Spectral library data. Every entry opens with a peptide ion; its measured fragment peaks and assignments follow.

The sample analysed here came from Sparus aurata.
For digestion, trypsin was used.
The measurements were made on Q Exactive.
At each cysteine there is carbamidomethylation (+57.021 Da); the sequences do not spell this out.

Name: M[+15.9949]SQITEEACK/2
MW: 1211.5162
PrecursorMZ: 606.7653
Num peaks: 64
84.05 21 E-H2O immonium
84.08 24 K-NH3 immonium
86.10 19 L/I immonium
98.06 5
101.07 43 Q immonium
110.07 23
115.05 7
129.07 5
129.10 28 y1-H2O
130.09 13 y1-NH3
133.04 11 C(cam) immonium
143.08 10
147.11 25 y1
167.06 5
171.08 8 b2-CH4SO
175.12 8
197.13 9
198.09 6 internal SQ-H2O
207.08 26 a2
216.10 6 internal SQ
221.08 4
225.04 16
226.08 7
231.10 9 internal TE
232.08 5 internal AC
235.07 35 b2
239.10 15
249.10 7
252.10 4
253.09 5
254.08 7
264.10 5
281.12 8
289.13 6 y2-H2O
294.15 6
299.06 9
299.14 17 b3-CH4SO
307.14 40 y2
311.17 5
322.14 7
339.17 12
345.12 10 b3-H2O
360.14 6 internal TEE
363.13 52 b3
378.18 33 y3
431.18 6 internal TEEA
448.22 4 a4
476.22 9 b4
480.73 9 y8-H2O^2
489.21 9 y4-H2O
501.22 10
507.22 32 y4
524.24 5 y9-H2O^2
542.34 10
598.26 5
618.26 8 y5-H2O
636.27 26 y5
737.31 100 y6
850.40 40 y7
961.43 9 y8-NH3
978.46 10 y8
979.45 5
1065.49 7 y9
1075.47 5
Assignment confidence: very high